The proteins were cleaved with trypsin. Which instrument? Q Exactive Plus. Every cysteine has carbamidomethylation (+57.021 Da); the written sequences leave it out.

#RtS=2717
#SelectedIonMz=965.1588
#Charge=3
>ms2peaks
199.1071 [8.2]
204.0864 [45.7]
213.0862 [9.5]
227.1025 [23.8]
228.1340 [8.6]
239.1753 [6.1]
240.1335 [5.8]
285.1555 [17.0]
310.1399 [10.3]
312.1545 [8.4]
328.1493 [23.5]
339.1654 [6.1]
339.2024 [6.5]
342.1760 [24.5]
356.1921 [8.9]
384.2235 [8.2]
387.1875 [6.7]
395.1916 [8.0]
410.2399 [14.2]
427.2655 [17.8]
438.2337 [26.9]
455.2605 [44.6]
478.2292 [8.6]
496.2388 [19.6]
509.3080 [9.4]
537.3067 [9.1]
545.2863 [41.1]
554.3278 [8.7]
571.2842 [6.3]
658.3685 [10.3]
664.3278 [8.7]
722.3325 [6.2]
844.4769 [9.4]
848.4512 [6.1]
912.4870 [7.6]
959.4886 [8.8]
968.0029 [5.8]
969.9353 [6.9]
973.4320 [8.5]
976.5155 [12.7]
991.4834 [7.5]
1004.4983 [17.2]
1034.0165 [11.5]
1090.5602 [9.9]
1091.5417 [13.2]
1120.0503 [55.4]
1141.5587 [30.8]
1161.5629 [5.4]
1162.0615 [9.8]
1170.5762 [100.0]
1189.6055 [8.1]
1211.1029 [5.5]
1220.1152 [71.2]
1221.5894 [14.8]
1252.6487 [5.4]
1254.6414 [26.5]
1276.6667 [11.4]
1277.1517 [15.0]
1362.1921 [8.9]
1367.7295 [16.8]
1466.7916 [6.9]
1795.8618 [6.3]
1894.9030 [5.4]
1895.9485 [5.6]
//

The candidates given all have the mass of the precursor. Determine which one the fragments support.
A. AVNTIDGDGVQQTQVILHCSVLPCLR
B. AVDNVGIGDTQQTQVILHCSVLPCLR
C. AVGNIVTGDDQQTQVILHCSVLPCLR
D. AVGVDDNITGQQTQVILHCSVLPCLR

C, sequence AVGNIVTGDDQQTQVILHCSVLPCLR. Count the b and y ions that match: 14 for A, 13 for B, 23 for C and 14 for D.

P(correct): 0.99
Explained peaks: 545.29 [y_4]; 658.37 [y_5]; 844.48 [y_7]; 1004.50 [y_8]; 1141.56 [y_9]; 571.28 [y_9^2+]; 1254.64 [y_10]; 1367.73 [y_11]; 1466.79 [y_12]; 848.45 [y_14^2+]; 912.49 [y_15^2+]; 976.52 [y_16^2+]; 1034.02 [y_17^2+]; 1091.54 [y_18^2+]; 1120.05 [y_19^2+]; 1170.58 [y_20^2+]; 1220.12 [y_21^2+]; 1276.67 [y_22^2+]; 1362.19 [y_24^2+]; 228.13 [b_3]; 342.18 [b_4]; 455.26 [b_5]; 554.33 [b_6]; 968.00 [y_16-17^2+]; 1161.56 [y_20-18^2+]; 1162.06 [y_20-17^2+]; 1211.10 [y_21-18^2+]; 438.23 [b_5-17]; 537.31 [b_6-17]; 427.27 [a_5]; 959.49 [parent-17^3+]; 285.16 [int. GNI]; 384.22 [int. VGNI]